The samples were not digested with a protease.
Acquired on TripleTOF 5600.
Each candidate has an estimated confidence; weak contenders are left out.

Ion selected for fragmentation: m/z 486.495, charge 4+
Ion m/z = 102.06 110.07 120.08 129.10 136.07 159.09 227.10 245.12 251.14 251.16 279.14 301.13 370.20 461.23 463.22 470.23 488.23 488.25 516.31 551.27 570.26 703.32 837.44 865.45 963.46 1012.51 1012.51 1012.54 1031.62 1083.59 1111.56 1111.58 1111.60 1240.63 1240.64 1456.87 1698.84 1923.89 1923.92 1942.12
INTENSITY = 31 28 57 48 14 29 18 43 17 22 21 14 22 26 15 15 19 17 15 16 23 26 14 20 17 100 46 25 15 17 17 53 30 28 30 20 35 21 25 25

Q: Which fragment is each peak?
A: [(120.08, "immonium F"), (1111.58, "b8+"), (1012.51, "b7+"), (245.12, "y2+"), (1698.84, "b13+"), (102.06, "immonium E"), (159.09, "immonium W"), (110.07, "immonium H"), (1240.63, "b9+"), (703.32, "y6+"), (865.45, "b6+"), (488.23, "y4+"), (227.10, "y2-H2O+"), (1083.59, "a8+"), (551.27, "int. HLHY"), (516.31, "b4+"), (470.23, "y4-H2O+"), (463.22, "int. FVES"), (837.44, "a6+"), (136.07, "immonium Y"), (301.13, "int. HY")]

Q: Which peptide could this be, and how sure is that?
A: KHLHYWFVESQKDPE (near certain, 99%)

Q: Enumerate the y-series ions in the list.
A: y2, y4 and y6.

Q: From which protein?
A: Lysosomal protective protein (CTSA, P10619), residues 60 to 74.

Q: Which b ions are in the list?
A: b4, b6, b7, b8, b9 and b13.